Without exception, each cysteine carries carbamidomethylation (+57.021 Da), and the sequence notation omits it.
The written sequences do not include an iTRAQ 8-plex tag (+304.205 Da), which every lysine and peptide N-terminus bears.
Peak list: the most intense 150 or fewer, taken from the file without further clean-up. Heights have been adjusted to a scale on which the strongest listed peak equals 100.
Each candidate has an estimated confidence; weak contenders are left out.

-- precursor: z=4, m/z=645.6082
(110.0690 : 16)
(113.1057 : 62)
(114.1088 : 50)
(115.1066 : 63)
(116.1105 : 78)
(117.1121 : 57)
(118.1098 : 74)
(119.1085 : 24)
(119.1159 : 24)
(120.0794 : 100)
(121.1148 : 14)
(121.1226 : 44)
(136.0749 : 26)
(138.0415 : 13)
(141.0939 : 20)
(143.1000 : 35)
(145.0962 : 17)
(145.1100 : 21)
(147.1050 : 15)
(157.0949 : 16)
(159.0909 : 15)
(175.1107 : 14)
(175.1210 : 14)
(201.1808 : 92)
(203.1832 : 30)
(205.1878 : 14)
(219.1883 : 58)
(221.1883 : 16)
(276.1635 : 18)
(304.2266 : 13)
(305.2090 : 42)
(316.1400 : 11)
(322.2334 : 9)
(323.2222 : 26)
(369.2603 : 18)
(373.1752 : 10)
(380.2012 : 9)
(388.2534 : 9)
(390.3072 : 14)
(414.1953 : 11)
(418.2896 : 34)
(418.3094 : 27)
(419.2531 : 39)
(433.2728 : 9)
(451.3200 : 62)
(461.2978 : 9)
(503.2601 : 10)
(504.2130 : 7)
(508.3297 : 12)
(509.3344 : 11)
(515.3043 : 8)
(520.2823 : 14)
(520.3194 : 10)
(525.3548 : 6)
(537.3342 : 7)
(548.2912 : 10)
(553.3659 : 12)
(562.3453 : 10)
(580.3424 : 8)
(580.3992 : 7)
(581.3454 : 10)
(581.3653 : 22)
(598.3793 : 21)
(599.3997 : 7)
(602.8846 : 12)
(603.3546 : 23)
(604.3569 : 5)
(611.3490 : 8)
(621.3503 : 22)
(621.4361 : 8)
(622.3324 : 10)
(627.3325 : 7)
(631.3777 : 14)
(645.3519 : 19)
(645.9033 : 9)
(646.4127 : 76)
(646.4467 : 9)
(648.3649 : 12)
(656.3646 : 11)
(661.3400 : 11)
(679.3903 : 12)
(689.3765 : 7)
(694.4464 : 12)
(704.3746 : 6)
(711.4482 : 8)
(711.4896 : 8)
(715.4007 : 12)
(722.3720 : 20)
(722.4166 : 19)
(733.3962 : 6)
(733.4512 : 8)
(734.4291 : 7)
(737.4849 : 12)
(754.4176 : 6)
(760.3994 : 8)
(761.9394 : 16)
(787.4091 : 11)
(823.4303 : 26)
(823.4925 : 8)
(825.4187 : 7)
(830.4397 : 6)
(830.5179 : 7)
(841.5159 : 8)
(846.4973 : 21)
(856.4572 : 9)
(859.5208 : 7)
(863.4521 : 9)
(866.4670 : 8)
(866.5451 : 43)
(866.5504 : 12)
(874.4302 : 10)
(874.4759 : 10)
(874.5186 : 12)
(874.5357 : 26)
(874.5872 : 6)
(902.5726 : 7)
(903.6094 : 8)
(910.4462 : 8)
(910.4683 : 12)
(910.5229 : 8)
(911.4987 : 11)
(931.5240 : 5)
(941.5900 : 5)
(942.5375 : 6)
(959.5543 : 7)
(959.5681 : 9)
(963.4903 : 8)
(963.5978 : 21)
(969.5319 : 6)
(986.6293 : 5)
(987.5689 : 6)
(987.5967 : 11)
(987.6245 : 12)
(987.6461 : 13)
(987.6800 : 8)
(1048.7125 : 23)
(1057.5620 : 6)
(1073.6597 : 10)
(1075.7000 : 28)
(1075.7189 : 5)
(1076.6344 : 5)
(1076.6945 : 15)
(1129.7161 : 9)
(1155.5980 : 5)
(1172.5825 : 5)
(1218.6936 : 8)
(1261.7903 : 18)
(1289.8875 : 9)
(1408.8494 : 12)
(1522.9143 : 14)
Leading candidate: KEPIQGFNFSTTTMLTR
Match confidence: 90%
PTMs: only the fixed ones
Formula: C101[13C]14H187N29[15N]2O33S
Theoretical neutral mass: 2578.4039 Da
Bond coverage: 14 of 16
Neutral mass: 2578.404 Da
Residues whose order the peaks leave open: I4-Q5, M14-L15
Fragment ions: 116.1105 = reporter; 118.1098 = reporter; 115.1066 = reporter; 113.1057 = reporter; 117.1121 = reporter; 114.1088 = reporter; 121.1226 = reporter; 823.4303 = y7; 119.1085 = reporter; 119.1159 = reporter; 621.3503 = y5; 963.5978 = b3; 722.3720 = y6; 369.2603 = b1^2+; 276.1635 = y2; 1261.7903 = b6; 761.9394 = b8^2+; 121.1148 = reporter; 520.2823 = y4; 631.3777 = b6^2+; 175.1210 = y1; 602.8846 = b5^2+; 910.4683 = y8; 1408.8494 = b7; 866.5504 = b2; 503.2601 = y4-NH3; 704.3746 = y6-H2O

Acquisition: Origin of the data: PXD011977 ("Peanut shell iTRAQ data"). The biological source of the sample is Arachis hypogaea. Experimental condition: run type: fraction series; material: shell; extract: high-pH reversed-phase peptide fraction; itraq channels: mixed treatment conditions. Cleavage enzyme: trypsin. Instrument for these spectra: TripleTOF 5600.